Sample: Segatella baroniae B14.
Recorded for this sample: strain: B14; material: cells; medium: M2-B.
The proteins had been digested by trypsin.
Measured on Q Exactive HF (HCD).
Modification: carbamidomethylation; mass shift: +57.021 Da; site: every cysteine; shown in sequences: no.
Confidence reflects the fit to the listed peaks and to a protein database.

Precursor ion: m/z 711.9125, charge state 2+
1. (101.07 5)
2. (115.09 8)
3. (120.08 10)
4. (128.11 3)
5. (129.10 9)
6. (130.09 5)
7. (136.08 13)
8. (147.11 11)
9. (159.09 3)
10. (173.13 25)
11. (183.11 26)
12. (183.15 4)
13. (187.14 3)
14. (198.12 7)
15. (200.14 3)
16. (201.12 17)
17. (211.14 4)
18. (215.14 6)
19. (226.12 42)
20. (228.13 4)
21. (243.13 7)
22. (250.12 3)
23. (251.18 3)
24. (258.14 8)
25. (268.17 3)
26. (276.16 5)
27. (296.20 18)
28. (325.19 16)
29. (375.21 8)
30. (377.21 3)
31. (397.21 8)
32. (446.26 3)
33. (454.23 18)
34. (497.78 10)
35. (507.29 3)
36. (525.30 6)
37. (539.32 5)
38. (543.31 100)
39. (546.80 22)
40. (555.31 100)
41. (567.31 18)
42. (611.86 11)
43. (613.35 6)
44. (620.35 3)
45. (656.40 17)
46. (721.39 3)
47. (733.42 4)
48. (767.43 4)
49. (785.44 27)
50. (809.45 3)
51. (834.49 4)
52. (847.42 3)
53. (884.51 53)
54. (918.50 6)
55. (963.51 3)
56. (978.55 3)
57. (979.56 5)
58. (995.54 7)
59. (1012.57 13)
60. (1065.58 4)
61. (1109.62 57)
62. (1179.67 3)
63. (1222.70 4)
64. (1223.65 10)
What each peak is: 101.07 -> imm(Q), 129.10 -> y1-H2O, 130.09 -> y1-NH3, 147.11 -> y1, 173.13 -> a2, 183.11 -> b2-H2O, 183.15 -> internal LP-CO, 187.14 -> internal TL-CO, 198.12 -> internal PQ-CO, 200.14 -> internal QV-CO, 201.12 -> b2, 211.14 -> internal LP, 215.14 -> internal TL, 226.12 -> internal PQ, 228.13 -> internal QV, 243.13 -> internal EI, 258.14 -> y2-H2O, 268.17 -> internal IPG, 276.16 -> y2, 296.20 -> b3-H2O, 325.19 -> internal PQV, 397.21 -> internal EIPG, 446.26 -> y4, 454.23 -> internal PQVE, 497.78 -> y9-H2O^2, 525.30 -> y5-H2O, 539.32 -> b5, 543.31 -> y5, 546.80 -> y10-NH3^2, 555.31 -> y10^2, 567.31 -> internal PQVEI, 611.86 -> y11^2, 656.40 -> y6, 767.43 -> b7, 785.44 -> y7, 884.51 -> y8, 995.54 -> y9-NH3, 1012.57 -> y9, 1109.62 -> y10, 1222.70 -> y11
Candidates:
* VTLPQVEIPGLEK	firm
PTMs: none; Theoretical neutral mass: 1421.8130 Da; Precursor error: -1.8 ppm; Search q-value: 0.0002; Residues whose order the peaks leave open: V1-T2, G10-L11